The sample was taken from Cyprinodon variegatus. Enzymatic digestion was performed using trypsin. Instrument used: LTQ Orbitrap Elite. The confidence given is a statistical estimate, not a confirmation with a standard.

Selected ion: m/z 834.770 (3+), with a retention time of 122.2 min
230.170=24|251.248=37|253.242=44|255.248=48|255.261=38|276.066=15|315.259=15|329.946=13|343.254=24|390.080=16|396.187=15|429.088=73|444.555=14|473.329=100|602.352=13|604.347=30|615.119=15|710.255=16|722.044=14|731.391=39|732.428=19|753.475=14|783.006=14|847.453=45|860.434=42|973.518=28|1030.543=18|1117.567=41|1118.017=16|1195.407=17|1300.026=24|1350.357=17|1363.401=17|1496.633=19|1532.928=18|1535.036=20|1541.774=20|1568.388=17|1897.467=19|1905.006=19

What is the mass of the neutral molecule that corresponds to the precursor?
2501.288 Da. Working: subtract the proton mass 1.00728 from the m/z, then multiply by 3.

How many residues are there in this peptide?
19 residues long.

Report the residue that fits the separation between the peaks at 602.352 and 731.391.
The separation is 129.039, consistent with glutamate (E) at residue mass 129.043.

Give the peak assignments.
y2 473.33
y4 732.43
b1 343.25
b3 602.35
b4 731.39
b5 860.43
b6 973.52
b7 1030.54
b8 1117.57
a1 315.26
tag ion 230.17

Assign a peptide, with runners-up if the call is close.
(tmt)-IVC(cam)EELGSPANSAVNC(cam)VPK(tmt) (strong, 90%)

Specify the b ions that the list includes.
b1, b3, b4, b5, b6, b7 and b8.

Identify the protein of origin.
Phosphoglucomutase 1 (A0A3Q2CA10), residues 235 to 253.

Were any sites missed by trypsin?
It has none.

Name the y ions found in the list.
y2 and y4.